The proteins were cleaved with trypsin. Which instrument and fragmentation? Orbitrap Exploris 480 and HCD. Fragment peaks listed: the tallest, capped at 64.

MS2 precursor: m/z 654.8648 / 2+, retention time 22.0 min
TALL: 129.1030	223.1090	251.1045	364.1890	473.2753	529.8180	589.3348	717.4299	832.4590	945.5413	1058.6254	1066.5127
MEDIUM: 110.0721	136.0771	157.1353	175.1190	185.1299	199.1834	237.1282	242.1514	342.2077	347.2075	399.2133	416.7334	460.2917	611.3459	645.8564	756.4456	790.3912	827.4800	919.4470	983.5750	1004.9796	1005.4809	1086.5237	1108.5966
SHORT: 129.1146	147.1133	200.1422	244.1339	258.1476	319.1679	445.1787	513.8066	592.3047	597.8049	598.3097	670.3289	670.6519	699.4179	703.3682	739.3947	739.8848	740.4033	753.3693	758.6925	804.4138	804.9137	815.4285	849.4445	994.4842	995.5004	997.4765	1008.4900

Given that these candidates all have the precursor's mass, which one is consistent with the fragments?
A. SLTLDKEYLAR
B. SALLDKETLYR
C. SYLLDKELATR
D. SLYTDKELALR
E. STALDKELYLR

C fits best. The b and y ions that match come to 3 for A, 2 for B, 16 for C, 6 for D and 2 for E.

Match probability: 99%
Peak labels: 129.1146 = R immonium; 136.0771 = Y immonium; 157.1353 = internal-LA-28; 175.1190 = y1; 185.1299 = internal-LA; 223.1090 = a2; 251.1045 = b2; 258.1476 = internal-KE; 342.2077 = internal-LLD; 347.2075 = y3; 364.1890 = b3; 416.7334 = y7^2+; 460.2917 = y4; 473.2753 = y8^2+; 529.8180 = y9^2+; 589.3348 = y5; 592.3047 = b5; 611.3459 = y10^2+; 645.8564 = parent-18^2+; 699.4179 = y6-18; 703.3682 = b6-17; 717.4299 = y6; 815.4285 = y7-17; 832.4590 = y7; 849.4445 = b7; 945.5413 = y8; 1058.6254 = y9